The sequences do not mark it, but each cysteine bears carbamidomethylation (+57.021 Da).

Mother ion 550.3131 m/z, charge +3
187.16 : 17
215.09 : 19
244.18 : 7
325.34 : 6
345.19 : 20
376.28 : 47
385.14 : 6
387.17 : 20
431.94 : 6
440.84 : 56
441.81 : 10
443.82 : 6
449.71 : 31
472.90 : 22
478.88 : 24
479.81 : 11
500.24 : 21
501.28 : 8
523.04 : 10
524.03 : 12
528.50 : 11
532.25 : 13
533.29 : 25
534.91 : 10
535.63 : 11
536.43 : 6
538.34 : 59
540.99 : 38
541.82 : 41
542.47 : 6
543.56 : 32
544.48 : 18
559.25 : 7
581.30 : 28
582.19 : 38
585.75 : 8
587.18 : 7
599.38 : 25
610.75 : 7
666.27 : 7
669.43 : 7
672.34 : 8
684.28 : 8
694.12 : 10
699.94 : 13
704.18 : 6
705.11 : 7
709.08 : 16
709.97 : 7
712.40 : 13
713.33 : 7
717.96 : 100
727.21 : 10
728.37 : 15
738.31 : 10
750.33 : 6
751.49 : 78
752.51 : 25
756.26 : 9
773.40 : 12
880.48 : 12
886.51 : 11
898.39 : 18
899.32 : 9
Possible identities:
- TLPPATSTEPSVILSK[+8.0142] (prob. 0.85)
- other (prob. 0.15)
Modifications: a heavy SILAC label on K16
Calculated monoisotopic mass: 1647.9175 Da
Precursor mass error: +0.0 ppm
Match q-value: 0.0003
Protein: Protein LYRIC (MTDH, Q86UE4)
Location: 511-526
Taxon: Homo sapiens
Neutral mass: 1647.917 Da
Order not shown by the fragments: T1-L2, P4-A5, S7-T8, P10-S11, V12-K16
Ion assignments: y14^2 at 717.96, y7 at 751.49, y8^2 at 440.84, b8-18^2 or y7^2 at 376.28, b11^2 at 541.82, b12-18^2 at 582.19, b9^2 at 449.71, b6 at 581.30, y7 iso1 at 752.51, b2 at 215.09, b9 at 898.39, a2 at 187.16, y8 at 880.48, y10^2 at 534.91, b9 iso1 at 899.32, y11^2 at 585.75, y13^2 at 669.43, b8^2 at 385.14

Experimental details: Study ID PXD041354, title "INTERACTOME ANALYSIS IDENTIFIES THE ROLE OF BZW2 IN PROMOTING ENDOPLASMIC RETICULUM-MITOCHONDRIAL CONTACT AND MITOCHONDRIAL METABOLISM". The sample was sourced from Homo sapiens. Peptides were produced with trypsin as the protease. Instrument: Orbitrap Fusion (fragmentation by CID). The fragment scans are low resolution (about ±0.5 m/z).